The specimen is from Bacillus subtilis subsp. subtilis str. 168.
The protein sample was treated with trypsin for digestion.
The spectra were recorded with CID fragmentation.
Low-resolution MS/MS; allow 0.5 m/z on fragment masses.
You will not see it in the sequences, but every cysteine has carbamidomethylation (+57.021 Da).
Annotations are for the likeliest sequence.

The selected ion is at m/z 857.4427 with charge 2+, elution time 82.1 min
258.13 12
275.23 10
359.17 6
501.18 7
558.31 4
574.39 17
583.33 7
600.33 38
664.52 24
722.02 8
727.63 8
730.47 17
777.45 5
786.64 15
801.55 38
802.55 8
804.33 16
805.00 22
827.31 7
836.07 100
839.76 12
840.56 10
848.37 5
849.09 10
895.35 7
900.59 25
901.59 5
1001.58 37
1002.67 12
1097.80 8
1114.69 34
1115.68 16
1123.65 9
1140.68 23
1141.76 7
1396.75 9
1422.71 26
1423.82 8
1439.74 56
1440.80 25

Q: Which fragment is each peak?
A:
275.23 → y2 +QK
574.39 → y5 +PSD
730.47 → y6 +R
801.55 → y7 +A
900.59 → y8 +V
1001.58 → y9 +T
1114.69 → y10 +L
664.52 → y12++ +NV
722.02 → y13++ +D
786.64 → y14++ +E
501.18 → b4
600.33 → b5 +V
1140.68 → b10
1439.74 → b13 +PSD
258.13 → y2-NH3
777.45 → y14-H2O++
583.33 → b5-NH3
1123.65 → b10-NH3
1422.71 → b13-NH3
359.17 → a3
848.37 → precursor-H2O++
802.55 → y7 isotope
901.59 → y8 isotope
1002.67 → y9 isotope
1115.68 → y10 isotope
1141.76 → b10 isotope
1423.82 → b13-NH3 isotope
1440.80 → b13 isotope

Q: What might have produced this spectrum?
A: [+43.0058]-VEDNVLTVARPSDQK (confidence 0.90)